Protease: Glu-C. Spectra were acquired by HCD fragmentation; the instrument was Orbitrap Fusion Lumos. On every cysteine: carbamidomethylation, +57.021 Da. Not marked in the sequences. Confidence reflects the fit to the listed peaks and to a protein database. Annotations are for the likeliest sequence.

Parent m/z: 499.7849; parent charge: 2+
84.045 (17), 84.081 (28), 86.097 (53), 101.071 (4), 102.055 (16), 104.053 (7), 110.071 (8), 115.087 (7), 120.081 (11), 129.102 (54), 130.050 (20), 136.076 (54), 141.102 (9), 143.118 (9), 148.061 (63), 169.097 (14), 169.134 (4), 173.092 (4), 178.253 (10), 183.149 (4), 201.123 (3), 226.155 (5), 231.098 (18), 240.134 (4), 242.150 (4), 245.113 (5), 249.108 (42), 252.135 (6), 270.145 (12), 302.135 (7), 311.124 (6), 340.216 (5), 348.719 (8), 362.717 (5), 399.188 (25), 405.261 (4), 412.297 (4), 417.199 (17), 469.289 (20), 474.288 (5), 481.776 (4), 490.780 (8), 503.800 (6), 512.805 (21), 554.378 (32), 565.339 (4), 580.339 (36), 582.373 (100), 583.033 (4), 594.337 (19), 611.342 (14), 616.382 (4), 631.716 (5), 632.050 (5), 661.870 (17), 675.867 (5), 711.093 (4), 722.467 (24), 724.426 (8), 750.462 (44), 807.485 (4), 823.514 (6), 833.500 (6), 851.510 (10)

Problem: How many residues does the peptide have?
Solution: The peptide is 9 residues long.

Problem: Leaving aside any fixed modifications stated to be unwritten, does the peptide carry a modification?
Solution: Modifications to report: none.

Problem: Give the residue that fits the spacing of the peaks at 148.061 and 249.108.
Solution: The residue matching the gap of 101.047 is threonine (T), residue mass 101.048.

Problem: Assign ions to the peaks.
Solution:
* 148.061 = y1 +E
* 249.108 = y2 +T
* 417.199 = y4 +PA
* 469.289 = b4
* 582.373 = b5 +L
* 340.216 = b6²⁺ +P
* 750.462 = b7 +A
* 851.510 = b8 +T
* 130.050 = y1-H2O
* 231.098 = y2-H2O
* 302.135 = y3-H2O
* 399.188 = y4-H2O
* 833.500 = b8-H2O
* 554.378 = a5
* 722.467 = a7
* 823.514 = a8
* 490.780 = parent-H2O²⁺
* 141.102 = internal-PA-CO
* 169.097 = internal-PA
* 173.092 = internal-AT
* 242.150 = internal-QL
* 252.135 = internal-PAT-H2O
* 270.145 = internal-PAT
* 84.045 = immonium E-H2O
* 86.097 = immonium L/I
* 101.071 = immonium Q
* 102.055 = immonium E

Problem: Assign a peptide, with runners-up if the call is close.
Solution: RQLALPATE 0.99

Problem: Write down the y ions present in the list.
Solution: y1, y2 and y4.

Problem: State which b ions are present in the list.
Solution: b4, b5, b6, b7 and b8.